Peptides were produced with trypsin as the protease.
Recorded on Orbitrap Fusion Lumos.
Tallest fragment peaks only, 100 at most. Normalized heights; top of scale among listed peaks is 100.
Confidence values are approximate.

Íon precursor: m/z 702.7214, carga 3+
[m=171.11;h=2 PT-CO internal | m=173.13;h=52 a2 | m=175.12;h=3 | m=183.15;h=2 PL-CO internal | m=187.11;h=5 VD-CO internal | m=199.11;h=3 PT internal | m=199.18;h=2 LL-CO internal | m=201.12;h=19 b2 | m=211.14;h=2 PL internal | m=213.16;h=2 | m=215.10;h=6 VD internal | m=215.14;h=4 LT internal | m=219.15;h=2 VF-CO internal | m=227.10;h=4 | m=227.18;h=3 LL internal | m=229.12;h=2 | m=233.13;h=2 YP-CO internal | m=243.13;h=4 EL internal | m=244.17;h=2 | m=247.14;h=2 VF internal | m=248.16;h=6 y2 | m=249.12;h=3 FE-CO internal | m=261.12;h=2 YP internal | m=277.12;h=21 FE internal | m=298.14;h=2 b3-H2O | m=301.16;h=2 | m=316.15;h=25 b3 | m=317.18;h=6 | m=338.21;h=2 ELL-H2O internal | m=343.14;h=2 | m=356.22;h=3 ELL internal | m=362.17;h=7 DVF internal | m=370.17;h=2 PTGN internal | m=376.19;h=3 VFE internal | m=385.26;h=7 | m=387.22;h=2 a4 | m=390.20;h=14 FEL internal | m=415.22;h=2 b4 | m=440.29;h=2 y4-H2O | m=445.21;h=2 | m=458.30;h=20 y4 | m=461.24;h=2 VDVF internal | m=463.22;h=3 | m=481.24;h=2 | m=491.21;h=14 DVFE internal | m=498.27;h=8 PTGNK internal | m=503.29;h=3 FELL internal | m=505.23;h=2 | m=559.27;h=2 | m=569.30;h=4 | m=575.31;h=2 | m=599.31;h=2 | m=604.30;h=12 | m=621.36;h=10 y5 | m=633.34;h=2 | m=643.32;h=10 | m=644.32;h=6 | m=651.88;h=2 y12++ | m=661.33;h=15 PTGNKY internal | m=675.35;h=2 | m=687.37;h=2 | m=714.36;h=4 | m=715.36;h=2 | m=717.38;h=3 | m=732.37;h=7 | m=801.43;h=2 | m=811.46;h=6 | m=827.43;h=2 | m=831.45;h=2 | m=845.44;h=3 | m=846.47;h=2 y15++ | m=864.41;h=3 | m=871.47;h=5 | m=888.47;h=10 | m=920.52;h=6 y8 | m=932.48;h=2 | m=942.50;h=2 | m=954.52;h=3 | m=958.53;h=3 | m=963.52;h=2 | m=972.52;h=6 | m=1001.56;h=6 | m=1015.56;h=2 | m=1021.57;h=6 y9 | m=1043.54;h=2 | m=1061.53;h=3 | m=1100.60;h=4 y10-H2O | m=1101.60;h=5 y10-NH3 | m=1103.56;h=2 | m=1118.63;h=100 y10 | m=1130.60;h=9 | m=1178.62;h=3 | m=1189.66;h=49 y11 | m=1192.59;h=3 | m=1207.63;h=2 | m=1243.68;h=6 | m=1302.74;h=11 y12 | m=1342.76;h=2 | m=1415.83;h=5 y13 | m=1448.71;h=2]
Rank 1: TVDVFELLAPTGNKYPLTK
Conf.: 0.99
Modified residues: none | Molecular formula: C98H156N22O29 | Calculated monoisotopic mass: 2105.1409 Da | Precursor mass error: +0.7 ppm | Bonds covered: 12 of 18 | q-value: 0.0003 | Neutral mass: 2105.142 Da | Specificity: one end was not made by the enzyme